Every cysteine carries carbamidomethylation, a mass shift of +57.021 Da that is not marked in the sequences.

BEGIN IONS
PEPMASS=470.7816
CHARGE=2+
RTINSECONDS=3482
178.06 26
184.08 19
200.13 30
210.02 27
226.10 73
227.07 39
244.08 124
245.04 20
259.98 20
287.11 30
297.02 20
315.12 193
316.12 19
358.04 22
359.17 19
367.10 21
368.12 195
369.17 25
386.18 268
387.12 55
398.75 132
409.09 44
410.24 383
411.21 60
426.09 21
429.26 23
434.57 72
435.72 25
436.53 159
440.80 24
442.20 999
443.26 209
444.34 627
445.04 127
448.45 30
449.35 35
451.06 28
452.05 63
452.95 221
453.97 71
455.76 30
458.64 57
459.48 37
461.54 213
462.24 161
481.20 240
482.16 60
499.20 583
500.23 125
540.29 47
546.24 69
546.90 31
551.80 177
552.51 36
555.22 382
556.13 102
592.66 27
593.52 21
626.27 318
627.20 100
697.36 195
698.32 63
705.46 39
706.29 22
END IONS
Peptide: GSVAALPLGR (confidence 99%)
Modifications: none; Formula: C41H73N13O12; Intensity explained: 61%; Bonds covered: 5 of 9; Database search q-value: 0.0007
Explained peaks: [(442.20, "y4"), (499.20, "b6"), (555.22, "y5"), (626.27, "y6"), (386.18, "b5"), (481.20, "b6-H2O"), (461.54, "prec-H2O++"), (443.26, "y4 isotope"), (368.12, "b5-H2O"), (697.36, "y7"), (315.12, "b4"), (398.75, "y8++"), (500.23, "b6 isotope"), (244.08, "b3"), (556.13, "y5 isotope"), (627.20, "y6 isotope"), (226.10, "b3-H2O"), (698.32, "y7 isotope"), (482.16, "b6-H2O isotope"), (387.12, "b5 isotope"), (287.11, "a4"), (369.17, "b5-H2O isotope"), (297.02, "b4-H2O")]

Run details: The sample material stems from Pieris rapae rapae. Conditions of this sample: health: wild-caught adult male. The peptides result from digestion with trypsin. Peptides were fragmented with CID and the spectra were recorded on Orbitrap Fusion Lumos. MS2 resolution: low (0.5 m/z tolerance).